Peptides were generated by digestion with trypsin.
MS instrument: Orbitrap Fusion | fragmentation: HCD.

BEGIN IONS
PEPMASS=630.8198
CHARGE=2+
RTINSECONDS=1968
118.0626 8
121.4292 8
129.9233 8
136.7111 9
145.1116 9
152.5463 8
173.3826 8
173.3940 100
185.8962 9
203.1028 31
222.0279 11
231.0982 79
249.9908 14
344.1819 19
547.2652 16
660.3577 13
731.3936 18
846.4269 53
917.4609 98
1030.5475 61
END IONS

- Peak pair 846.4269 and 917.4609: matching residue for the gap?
  Taking the difference yields 71.0340, in agreement with alanine (A), residue mass 71.0371.

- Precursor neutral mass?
  1259.625 Da, found by subtracting 1.00728 from the m/z and multiplying the difference by 2.

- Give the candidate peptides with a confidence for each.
  TEIADAIAEQ[Deamidated]AK [high]

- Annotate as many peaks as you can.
  m/z 203.1028: a2
m/z 231.0982: b2
m/z 344.1819: b3
m/z 660.3577: y6
m/z 731.3936: y7
m/z 846.4269: y8
m/z 917.4609: y9
m/z 1030.5475: y10

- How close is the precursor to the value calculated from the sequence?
  m/z (calc) = 630.8195; error = +0.4 ppm.

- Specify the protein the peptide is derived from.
  L-lysine--8-amino-7-oxononanoate transaminase (bioK2, A0A0D8FS89), residues 54 to 65.

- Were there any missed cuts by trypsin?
  Zero.